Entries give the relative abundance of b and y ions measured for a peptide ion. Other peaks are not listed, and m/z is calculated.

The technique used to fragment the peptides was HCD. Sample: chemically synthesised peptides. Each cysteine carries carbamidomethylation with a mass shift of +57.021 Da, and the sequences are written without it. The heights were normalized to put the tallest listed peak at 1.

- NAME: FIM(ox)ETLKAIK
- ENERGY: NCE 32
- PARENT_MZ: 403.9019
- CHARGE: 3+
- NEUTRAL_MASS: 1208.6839
m/e I(rel) annotation
147.1128 1.00 y1
230.1681 0.02 y4 2+
260.1969 0.27 y2
261.1598 0.17 b2
286.7101 0.02 y5 2+
331.2340 0.49 y3
337.2340 0.11 y6 2+
401.7553 0.05 y7 2+
408.1952 0.08 b3
459.3289 0.36 y4
475.2730 0.76 y8 2+
531.8150 0.22 y9 2+
537.2377 0.02 b4
572.4130 0.26 y5
638.2854 0.02 b5
673.4607 0.54 y6
802.5033 0.49 y7
949.5387 0.13 y8

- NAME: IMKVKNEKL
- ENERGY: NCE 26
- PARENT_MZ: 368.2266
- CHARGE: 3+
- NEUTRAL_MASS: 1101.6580
m/e I(rel) annotation
132.1019 0.04 y1
245.1318 0.02 b2
260.1969 0.04 y2
365.7265 0.01 y6 2+
373.2268 0.04 b3
389.2395 0.02 y3
429.7740 0.27 y7 2+
472.2952 0.02 b4
486.2890 0.05 b8 2+
495.2943 1.00 y8 2+
503.2824 0.06 y4
631.3774 0.11 y5
730.4457 0.25 y6
858.5407 0.06 y7

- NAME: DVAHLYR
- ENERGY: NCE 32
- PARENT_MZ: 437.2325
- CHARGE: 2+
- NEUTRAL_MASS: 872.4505
m/e I(rel) annotation
175.1190 0.28 y1
215.1026 0.50 b2
286.1397 0.02 b3
294.6663 0.89 y4 2+
330.1848 0.49 y5 2+
338.1823 0.29 y2
379.7190 0.07 y6 2+
423.1987 0.09 b4
451.2664 0.77 y3
536.2827 0.03 b5
588.3253 0.64 y4
659.3624 1.00 y5

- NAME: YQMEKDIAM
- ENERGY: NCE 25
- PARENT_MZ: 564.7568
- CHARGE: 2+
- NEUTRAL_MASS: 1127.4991
m/e I(rel) annotation
150.0583 0.48 y1
221.0954 0.33 y2
292.1292 0.70 b2
398.1707 0.02 b6 2+
423.1697 0.06 b3
454.7128 0.04 b7 2+
483.2252 0.06 y8 2+
490.2313 0.08 b8 2+
552.2123 0.06 b4
577.3014 0.08 y5
680.3073 0.02 b5
706.3440 0.19 y6
837.3845 1.00 y7
965.4431 0.05 y8
979.4553 0.37 b8

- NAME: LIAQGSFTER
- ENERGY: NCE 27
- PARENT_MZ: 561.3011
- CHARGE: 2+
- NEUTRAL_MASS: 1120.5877
m/e I(rel) annotation
175.1190 0.03 y1
227.1754 0.33 b2
298.2125 0.07 b3
304.1616 0.01 y2
405.2092 0.04 y3
412.6985 0.04 y7 2+
426.2711 0.02 b4
448.2170 0.10 y8 2+
504.7591 0.04 y9 2+
552.2776 0.07 y4
639.3097 0.07 y5
696.3311 0.40 y6
824.3897 0.23 y7
895.4268 1.00 y8
1008.5109 0.04 y9

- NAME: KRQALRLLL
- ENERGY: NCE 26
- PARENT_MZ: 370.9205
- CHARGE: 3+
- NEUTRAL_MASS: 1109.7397
m/e I(rel) annotation
132.1019 0.76 y1
143.1053 0.03 b2 2+
245.1860 0.09 y2
285.2033 0.09 b2
377.2458 0.26 b6 2+
433.7878 0.32 b7 2+
490.3298 1.00 b8 2+
491.8297 0.44 y8 2+
514.3712 0.24 y4
627.4552 0.15 y5
698.4923 0.08 y6

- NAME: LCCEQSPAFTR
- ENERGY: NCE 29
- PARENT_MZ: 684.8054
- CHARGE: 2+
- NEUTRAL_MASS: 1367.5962
m/e I(rel) annotation
175.1190 0.08 y1
274.1220 0.38 b2
276.1666 0.13 y2
296.1661 0.01 y5 2+
423.2350 0.10 y3
434.1526 0.09 b3
494.2722 0.04 y4
548.2480 0.08 y9 2+
563.1953 0.05 b4
591.3250 0.63 y5
628.2634 0.18 y10 2+
678.3569 0.58 y6
691.2538 0.02 b5
778.2858 0.03 b6
806.4155 0.44 y7
935.4581 0.43 y8
1095.4888 1.00 y9
1255.5194 0.05 y10

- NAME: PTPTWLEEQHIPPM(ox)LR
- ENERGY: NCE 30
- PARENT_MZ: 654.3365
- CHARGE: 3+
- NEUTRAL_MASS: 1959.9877
m/e I(rel) annotation
175.1190 0.06 y1
199.1077 0.39 b2
315.1756 0.08 y5 2+
440.2471 0.02 y7 2+
504.2764 0.01 y8 2+
532.2912 0.05 y4
568.7977 0.01 y9 2+
583.2875 0.02 b5
610.2908 0.09 b10 2+
629.3439 1.00 y5
633.3190 0.07 y10 2+
666.8328 0.01 b11 2+
689.8610 0.09 y11 2+
742.4280 0.09 y6
782.9007 0.17 y12 2+
833.4245 0.22 y13 2+
837.4033 0.01 b14 2+
879.4869 0.06 y7
881.9509 0.53 y14 2+
932.4747 0.08 y15 2+
1007.5455 0.04 y8
1082.5153 0.04 b9
1136.5881 0.02 y9
1265.6307 0.02 y10